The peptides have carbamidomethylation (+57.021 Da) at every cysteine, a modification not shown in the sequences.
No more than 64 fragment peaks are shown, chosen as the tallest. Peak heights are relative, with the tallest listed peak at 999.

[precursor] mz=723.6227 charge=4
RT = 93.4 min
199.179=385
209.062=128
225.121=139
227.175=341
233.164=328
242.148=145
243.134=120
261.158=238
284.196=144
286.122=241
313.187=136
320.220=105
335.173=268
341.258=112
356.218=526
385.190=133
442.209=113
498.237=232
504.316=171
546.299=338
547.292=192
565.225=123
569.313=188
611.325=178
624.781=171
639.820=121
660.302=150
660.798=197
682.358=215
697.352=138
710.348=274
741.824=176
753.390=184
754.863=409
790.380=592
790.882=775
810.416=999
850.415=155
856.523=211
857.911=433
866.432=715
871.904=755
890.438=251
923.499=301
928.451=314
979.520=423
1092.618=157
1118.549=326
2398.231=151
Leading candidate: FLTTAPRPEHQDDAYLLLGAALYGMK
Confidence: near certain, 99%
Lower-ranked matches: -
Theoretical neutral mass: 2890.4688 Da
Precursor error: -2.4 ppm
Share of listed intensity explained: 47%
Bond coverage: 13 of 25
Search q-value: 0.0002
From protein: Putative Extracellular ligand-binding receptor (NITMOv2_3703, A0A0K2GGK7)
Neutral mass: 2890.462 Da
Order not fixed by the main ion series: F1-L2, T3-D12, G24-K26
Peak assignments: y8+ at 810.416, b14++ M+1 at 790.882, b15++ at 871.904, b14++ at 790.380, b13++ at 754.863, a2+ at 233.164, b16++ at 928.451, y9+ at 923.499, y3+ at 335.173, b2+ at 261.158, y4+ at 498.237, y6+ at 682.358, y7+ at 753.390, y5+ at 611.325, internal LGA at 242.148, internal LLG at 284.196, b12++ at 697.352, internal LGAA at 313.187

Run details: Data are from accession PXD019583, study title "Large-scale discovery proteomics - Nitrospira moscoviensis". Sample species: Nitrospira moscoviensis. Sample details: run type: fraction series; strain: M-1; genome: NZ_CP011801.1; material: cells; medium: NOB mineral salts medium with nitrite; setting: membrane bioreactor, steady state; extract: soluble protein fraction, high pH reversed-phase fractionated; fraction: high pH fraction 7. Enzyme used for proteolysis: trypsin. Data acquired on Q Exactive.